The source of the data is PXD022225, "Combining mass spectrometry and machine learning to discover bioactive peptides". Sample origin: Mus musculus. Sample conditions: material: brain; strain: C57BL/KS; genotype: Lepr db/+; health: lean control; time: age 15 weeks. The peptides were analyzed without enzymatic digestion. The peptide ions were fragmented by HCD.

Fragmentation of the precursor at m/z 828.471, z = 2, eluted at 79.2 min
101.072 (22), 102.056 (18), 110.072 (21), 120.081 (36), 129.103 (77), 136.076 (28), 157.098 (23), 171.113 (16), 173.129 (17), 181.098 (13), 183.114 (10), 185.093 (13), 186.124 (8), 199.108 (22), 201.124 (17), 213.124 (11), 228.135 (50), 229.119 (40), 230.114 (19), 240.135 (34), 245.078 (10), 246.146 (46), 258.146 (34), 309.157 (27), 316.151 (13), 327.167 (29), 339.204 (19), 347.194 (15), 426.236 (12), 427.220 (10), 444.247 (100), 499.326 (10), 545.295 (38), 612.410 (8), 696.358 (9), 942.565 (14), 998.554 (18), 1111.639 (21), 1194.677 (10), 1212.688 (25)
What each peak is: 246.146 y2 +QV, 347.194 y3 +T, 444.247 y4 +P, 545.295 y5 +T, 942.565 y9, 157.098 b2 +GV, 258.146 b3 +T, 998.554 b10, 1111.639 b11 +L, 1212.688 b12 +T, 228.135 y2-H2O, 229.119 y2-NH3, 426.236 y4-H2O, 427.220 y4-NH3, 240.135 b3-H2O, 339.204 b4-H2O, 696.358 b7-H2O, 1194.677 b12-H2O, 129.103 a2, 171.113 LG internal, 173.129 VT-CO internal, 181.098 TP-H2O internal, 183.114 VT-H2O internal, 186.124 GK internal, 199.108 TP internal, 201.124 VT internal, 230.114 TQ internal, 245.078 DE internal, 309.157 PTQ-H2O internal, 316.151 TVD internal, 327.167 PTQ internal, 101.072 imm Q, 102.056 imm E
Proposed sequence: GVTVDELGKVLTPTQV
Probability: 0.99
Competing matches: n/a
Molecular formula: C73H126N18O25; From protein: Phosphatidylethanolamine-binding protein 1 (Pebp1, P70296); Order not fixed by the main ion series: G1-V2, V4-L7, G8-V10, Q15-V16